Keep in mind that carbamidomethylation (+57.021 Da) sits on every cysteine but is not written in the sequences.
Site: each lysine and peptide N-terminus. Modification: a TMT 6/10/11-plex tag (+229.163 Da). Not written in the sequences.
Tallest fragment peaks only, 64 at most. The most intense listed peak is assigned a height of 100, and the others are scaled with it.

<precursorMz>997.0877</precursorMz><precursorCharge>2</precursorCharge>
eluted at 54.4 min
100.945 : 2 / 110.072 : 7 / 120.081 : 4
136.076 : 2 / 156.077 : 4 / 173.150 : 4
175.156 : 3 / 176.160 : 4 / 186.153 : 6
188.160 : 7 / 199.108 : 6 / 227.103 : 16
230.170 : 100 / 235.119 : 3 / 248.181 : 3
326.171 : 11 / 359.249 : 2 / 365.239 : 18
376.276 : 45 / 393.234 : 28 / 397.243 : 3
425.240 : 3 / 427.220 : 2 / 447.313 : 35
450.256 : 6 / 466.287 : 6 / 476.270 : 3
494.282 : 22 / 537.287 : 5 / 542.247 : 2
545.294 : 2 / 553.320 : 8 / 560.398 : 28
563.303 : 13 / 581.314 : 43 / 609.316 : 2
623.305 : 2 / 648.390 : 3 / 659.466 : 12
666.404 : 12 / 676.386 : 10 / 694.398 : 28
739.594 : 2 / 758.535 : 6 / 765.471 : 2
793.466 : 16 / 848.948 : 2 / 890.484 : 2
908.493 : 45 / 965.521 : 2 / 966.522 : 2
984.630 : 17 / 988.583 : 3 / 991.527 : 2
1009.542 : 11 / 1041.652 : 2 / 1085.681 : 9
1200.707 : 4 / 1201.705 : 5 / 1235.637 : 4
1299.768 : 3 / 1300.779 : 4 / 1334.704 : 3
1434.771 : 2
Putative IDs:
1. YTSIVDTPEVVLAK | confident
Mods: only the fixed ones; Calculated monoisotopic mass: 1992.1549 Da; Mass error: +3.0 ppm; Explained intensity: 87%; Bonds covered: 12 of 13; Taxon: Mus musculus; Neutral mass: 1992.161 Da; Stretches of unproven order: P8-E9
Annotation:
- y1, 376.276
- y2, 447.313
- y3, 560.398
- y4, 659.466
- y5, 758.535
- y7, 984.630
- y8, 1085.681
- y9, 1200.707
- y10, 1299.768
- b1, 393.234
- b2, 494.282
- b3, 581.314
- b4, 694.398
- b5, 793.466
- b6, 908.493
- b7, 1009.542
- b9, 1235.637
- b10, 1334.704
- y1-NH3, 359.249
- b2-H2O, 476.270
- b3-H2O, 563.303
- b4-H2O, 676.386
- b6-H2O, 890.484
- b7-H2O, 991.527
- a1, 365.239
- a2, 466.287
- a3, 553.320
- a4, 666.404
- a5, 765.471
- int TP, 199.108
- int PE, 227.103
- int PEV, 326.171
- int PEVV, 425.240
- int TPEV, 427.220
- Y immonium, 136.076
- cleaved tag, 230.170
- y9 M+1, 1201.705
- y10 M+1, 1300.779

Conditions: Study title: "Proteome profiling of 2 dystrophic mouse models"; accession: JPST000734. This sample is of Mus musculus origin. Experimental condition: strain: C57BL/6 background; material: tibialis anterior muscle; health: mixed: healthy and Duchenne muscular dystrophy models; time: 80 weeks of age; multiplexed genotypes: wild type, mdx, mdx52 (3 mice each); fraction: IEF fraction 46. Enzyme used for proteolysis: trypsin. Precursors were fragmented using HCD; instrument: Q Exactive.